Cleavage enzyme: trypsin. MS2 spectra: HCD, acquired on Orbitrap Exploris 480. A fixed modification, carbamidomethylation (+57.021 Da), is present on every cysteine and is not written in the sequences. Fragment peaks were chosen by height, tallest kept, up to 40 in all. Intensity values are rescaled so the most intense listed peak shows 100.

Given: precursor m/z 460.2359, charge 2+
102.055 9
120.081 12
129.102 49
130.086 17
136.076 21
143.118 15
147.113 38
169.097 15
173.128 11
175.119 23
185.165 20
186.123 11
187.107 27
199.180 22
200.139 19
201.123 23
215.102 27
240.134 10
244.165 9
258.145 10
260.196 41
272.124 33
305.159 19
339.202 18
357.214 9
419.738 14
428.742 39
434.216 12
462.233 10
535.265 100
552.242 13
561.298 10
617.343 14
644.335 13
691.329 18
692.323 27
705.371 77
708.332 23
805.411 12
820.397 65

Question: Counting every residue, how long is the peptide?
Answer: 8 residues.

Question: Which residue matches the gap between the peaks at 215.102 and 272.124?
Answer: The spacing comes out at 57.022. That corresponds to glycine (G), residue mass 57.021.

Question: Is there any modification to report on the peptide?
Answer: No, none to report.

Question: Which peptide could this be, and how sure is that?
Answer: VDGITVCR, high

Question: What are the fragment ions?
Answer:
  535.265 y4
  705.371 y6
  820.397 y7
  272.124 b3
  215.102 b2
  187.107 a2
  175.119 y1
  434.216 y3